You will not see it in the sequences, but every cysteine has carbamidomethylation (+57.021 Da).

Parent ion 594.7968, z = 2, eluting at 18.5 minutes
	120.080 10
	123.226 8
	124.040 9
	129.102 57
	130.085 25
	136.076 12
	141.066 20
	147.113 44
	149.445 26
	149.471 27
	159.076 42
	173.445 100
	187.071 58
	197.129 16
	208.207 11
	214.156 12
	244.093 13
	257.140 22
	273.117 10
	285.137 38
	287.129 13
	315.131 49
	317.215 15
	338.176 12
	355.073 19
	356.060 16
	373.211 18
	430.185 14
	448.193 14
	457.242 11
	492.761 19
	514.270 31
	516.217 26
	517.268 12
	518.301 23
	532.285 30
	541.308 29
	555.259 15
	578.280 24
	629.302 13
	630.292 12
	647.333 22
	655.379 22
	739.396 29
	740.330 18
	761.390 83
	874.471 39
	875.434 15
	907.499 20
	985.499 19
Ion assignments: 129.102 = y1-H2O, 130.085 = y1-NH3, 147.113 = y1, 159.076 = a2, 187.071 = b2, 315.131 = b3, 317.215 = y3, 492.761 = y9-H2O++, 518.301 = y5, 647.333 = y6, 740.330 = b7-H2O, 761.390 = y7, 874.471 = y8, 985.499 = y9-NH3
Proposed peptide: GEQINESNAVK (0.99)
Modified residues: none
Formula: C48H81N15O20
Precursor error: +0.7 ppm
Explained intensity: 41%
Cleavages seen: 7 of 10
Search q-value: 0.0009
Protein match: Methyltransferase domain protein (HMPREF0397_0624, D5RBN9)
Taxon: Fusobacterium nucleatum
Order not fixed by the main ion series: G1-E2, S7-N8, A9-V10

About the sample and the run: The sample originates from Fusobacterium nucleatum subsp. nucleatum ATCC 23726. The sample: strain: ATCC 23726. Digestion protease: trypsin. Data were collected with HCD fragmentation on Orbitrap Fusion.